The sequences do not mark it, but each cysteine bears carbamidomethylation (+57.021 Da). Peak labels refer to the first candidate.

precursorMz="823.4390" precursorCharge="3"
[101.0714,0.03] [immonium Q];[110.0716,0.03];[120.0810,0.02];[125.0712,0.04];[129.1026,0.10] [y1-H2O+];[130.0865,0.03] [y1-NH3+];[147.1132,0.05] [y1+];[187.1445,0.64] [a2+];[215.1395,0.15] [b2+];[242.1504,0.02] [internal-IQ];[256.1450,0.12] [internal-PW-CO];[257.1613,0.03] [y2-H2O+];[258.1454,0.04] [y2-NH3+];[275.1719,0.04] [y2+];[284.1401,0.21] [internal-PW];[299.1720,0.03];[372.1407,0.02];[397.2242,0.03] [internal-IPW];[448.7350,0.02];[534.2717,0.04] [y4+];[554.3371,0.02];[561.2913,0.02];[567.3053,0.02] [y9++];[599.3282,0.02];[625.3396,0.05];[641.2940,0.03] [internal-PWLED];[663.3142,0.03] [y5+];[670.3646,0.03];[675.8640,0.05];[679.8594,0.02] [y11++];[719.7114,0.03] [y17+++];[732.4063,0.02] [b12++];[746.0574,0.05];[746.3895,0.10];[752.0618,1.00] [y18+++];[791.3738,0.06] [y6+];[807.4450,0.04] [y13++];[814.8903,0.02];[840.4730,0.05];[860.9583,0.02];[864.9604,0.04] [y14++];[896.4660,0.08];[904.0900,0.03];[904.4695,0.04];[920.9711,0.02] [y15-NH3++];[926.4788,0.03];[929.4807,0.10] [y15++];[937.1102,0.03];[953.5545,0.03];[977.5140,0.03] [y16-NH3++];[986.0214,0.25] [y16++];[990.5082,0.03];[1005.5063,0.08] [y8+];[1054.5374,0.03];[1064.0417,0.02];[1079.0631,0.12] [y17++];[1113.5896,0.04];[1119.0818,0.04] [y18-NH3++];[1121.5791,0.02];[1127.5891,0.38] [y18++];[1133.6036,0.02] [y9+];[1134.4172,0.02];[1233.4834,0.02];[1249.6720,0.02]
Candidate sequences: {"TIPWLEDRVPQKTIQEMQQK": "almost certain, 99%"}
Mass error: +2.4 ppm | Intensity explained: 79% | Bond coverage: 14 of 19 | Protein: Alpha-actinin-4 (ACTN4, O43707) | Protein positions: 312-331 | Organism: Homo sapiens | Observed mass: 2467.295 Da | Order not fixed by the main ion series: T1-I2, R8-V9, P10-Q11, T13-I14, M17-Q18

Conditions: The sample material stems from Homo sapiens. The proteins underwent trypsin digestion. The method of fragmentation was HCD.